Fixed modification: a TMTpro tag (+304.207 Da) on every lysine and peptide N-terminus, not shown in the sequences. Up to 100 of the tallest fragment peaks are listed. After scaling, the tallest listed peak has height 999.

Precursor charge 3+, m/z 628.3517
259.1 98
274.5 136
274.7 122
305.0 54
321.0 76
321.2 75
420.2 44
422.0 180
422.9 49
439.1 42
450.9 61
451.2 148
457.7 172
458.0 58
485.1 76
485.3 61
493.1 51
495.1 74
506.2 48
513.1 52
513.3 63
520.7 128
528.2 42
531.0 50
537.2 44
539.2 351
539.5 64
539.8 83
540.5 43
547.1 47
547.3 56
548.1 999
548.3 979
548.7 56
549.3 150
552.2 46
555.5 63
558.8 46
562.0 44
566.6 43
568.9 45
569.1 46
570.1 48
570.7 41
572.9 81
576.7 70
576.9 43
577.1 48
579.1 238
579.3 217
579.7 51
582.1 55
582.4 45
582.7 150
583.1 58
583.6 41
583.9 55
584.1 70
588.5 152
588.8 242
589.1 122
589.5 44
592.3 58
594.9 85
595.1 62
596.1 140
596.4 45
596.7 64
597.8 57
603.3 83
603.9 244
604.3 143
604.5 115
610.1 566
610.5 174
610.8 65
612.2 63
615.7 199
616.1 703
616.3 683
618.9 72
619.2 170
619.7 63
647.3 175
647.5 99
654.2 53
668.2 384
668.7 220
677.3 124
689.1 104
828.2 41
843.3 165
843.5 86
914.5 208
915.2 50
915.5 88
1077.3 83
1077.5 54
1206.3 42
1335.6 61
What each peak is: y1 = 451.2, y2 = 548.1, y2++ = 274.7, y3 = 677.3, y5++ = 485.3, y6++ = 520.7, y8++ = 618.9, b1 = 420.2, b3 = 647.3, b5 = 843.3, b6 = 914.5, b6++ = 457.7, b7 = 1077.5, b7++ = 539.2, b8++ = 603.9, b9 = 1335.6, b9++ = 668.2, b8-H2O++ = 594.9
Top candidate: DVQPVAYEEPK (confident, 99%)
Formula: C73[13C]14H137N15[15N]4O26
Theoretical neutral mass: 1882.0333 Da
Bonds covered: 8 of 10
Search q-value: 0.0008
From protein: Mothers against decapentaplegic homolog 5 (SMAD5, Q99717)
Position in protein: 259-269
Precursor neutral mass: 1882.033 Da

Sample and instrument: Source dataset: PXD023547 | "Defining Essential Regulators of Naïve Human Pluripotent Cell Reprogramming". The origin of the sample is Homo sapiens. Sample details: material: pluripotent stem cell chromatin; extract: anti-PCGF3+5 chromatin immunoprecipitation (RIME). Protein cleavage by trypsin. Fragmentation: CID; instrument: Orbitrap Fusion Lumos. Fragment m/z values are accurate only to about 0.5.